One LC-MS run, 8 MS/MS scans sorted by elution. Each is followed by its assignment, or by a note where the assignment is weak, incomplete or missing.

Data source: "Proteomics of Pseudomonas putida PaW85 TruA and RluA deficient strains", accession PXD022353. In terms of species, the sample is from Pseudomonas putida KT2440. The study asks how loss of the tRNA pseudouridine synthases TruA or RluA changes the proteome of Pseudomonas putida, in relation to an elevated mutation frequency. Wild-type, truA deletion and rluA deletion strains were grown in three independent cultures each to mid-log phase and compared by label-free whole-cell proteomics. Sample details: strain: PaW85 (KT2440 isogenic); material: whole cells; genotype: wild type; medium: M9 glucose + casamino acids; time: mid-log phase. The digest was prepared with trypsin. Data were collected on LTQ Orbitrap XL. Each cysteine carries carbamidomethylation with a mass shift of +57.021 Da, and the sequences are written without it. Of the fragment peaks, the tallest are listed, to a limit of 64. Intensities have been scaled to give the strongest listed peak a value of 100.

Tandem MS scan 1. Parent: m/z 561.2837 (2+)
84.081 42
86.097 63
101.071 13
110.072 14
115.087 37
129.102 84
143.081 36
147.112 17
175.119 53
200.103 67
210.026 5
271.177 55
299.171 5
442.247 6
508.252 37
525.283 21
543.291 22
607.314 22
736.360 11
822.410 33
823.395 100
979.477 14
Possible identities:
1) AAGVSQ(deam)VAFDR [99%]
Molecular formula: C48H76N14O17 | Calculated monoisotopic mass: 1120.5513 Da | Mass error: +1.4 ppm | Matched intensity: 58% | Order not fixed by the main ion series: A8-D10
Annotation:
175.119  y1
508.252  y4
607.314  y5
736.360  y6
823.395  y7
979.477  y9
143.081  b2
200.103  b3
299.171  b4
115.087  a2
271.177  a4

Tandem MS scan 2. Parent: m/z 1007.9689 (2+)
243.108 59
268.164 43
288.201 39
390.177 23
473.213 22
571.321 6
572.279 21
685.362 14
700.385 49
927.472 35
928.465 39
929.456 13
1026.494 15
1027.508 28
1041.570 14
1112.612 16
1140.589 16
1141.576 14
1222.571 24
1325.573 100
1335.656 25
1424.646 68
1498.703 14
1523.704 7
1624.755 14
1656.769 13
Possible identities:
1) NQFTVVGDDDQSIYAWR at M+1 [90%]
Molecular formula: C89H128N24O30 | Calculated monoisotopic mass: 2012.9228 Da | Matched intensity: 43% | Order not fixed by the main ion series: N1-Q2, G7-R17
Annotation:
1325.573  y11
1424.646  y12
1523.704  y13
1624.755  y14
243.108  b2
390.177  b3
473.213  b4-H2O
572.279  b5-H2O

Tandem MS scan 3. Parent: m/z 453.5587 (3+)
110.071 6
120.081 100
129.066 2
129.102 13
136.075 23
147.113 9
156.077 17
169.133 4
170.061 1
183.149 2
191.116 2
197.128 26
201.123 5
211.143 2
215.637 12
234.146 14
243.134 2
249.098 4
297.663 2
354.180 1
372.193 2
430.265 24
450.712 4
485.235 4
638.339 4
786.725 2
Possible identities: unknown

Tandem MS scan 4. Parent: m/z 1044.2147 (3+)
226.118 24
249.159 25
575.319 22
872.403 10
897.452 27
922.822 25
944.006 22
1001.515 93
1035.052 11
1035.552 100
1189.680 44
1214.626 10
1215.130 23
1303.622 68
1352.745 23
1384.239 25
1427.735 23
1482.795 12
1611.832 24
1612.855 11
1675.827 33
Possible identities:
1) YISPQIAQ(deam)QLALKPFQPQGSPFDALSER [35%]
2) YISPQIAQQ(deam)LALKPFQPQGSPFDALSER [35%]
3) YISPQIAQQLALKPFQPQGSPFDALSER at M+1 [10%]
4) another sequence or form [20%]
Annotation (best match):
575.319  y5
1303.622  y12
1675.827  y15
1215.130  y22^2
1384.239  y25^2
1427.735  y26^2
1214.626  b11
249.159  a2

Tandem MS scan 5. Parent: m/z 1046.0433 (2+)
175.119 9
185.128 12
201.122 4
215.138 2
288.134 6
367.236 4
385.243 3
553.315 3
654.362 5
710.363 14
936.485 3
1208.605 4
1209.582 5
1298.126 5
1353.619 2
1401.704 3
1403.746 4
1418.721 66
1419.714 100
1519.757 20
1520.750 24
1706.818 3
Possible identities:
1) LAVTWTPIGTDVN(deam)FGEITR [40%]
2) LAVTWTPLGTDVN(deam)FGEITR [40%]
3) another sequence or form [20%]
Annotation (best match):
175.119  y1
936.485  y8
1209.582  y11
1419.714  y13
710.363  y13^2
1520.750  y14
1706.818  y15
185.128  b2
385.243  b4
1401.704  y13-H2O
367.236  b4-H2O
553.315  b5-H2O
654.362  b6-H2O
201.122  int. VT
215.138  int. IT
288.134  int. TW

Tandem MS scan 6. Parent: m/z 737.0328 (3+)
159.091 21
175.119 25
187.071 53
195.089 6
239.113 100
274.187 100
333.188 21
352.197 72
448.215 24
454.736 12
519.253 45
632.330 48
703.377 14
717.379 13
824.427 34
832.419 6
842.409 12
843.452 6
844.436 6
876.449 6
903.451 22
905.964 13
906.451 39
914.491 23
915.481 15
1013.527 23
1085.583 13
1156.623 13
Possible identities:
1) LMGEQFVTGETIAEALAN(deam)ASR [90%]
Molecular formula: C94H153N25O34S | Calculated monoisotopic mass: 2208.0732 Da | Mass error: +1.5 ppm | Matched intensity: 47% | Order not fixed by the main ion series: L1-T8, G9-I12, A19-S20
Annotation:
175.119  y1
333.188  y3
448.215  y4
519.253  y5
632.330  y6
703.377  y7
352.197  y7^2
832.419  y8
903.451  y9
906.451  b8
187.071  int. GE

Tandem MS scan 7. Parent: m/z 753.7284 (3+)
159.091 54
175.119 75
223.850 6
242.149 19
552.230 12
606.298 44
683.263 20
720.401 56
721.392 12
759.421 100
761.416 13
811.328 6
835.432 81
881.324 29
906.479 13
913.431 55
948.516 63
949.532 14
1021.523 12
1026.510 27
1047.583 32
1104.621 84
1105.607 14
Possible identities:
1) DAQRQWQLQGVIDFGDLLR at M+1 [85%]
2) another sequence or form [15%]
Molecular formula: C100H156N30O30 | Calculated monoisotopic mass: 2257.1604 Da | Matched intensity: 70% | Order not fixed by the main ion series: D1-Q7, F14-L18
Annotation:
175.119  y1
720.401  y6
835.432  y7
948.516  y8
1047.583  y9
1104.621  y10
913.431  b7
1026.510  b8
606.298  b10^2
242.149  int. QL
159.091  imm. W

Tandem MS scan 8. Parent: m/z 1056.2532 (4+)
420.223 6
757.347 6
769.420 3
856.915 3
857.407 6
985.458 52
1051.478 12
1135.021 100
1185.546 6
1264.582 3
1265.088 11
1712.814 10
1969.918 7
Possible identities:
1) WVLSTSIIGDGDTLSFGTTPAMPCPASGFGEGSFDKISWK at M+2 [60%]
2) another sequence or form [40%]
Annotation:
420.223  y3
1712.814  y16
856.915  y16^2
1969.918  y18
985.458  y18^2
1135.021  y21^2
1185.546  y22^2
1264.582  y24^2
769.420  b7-H2O
1265.088  y24^2 M+1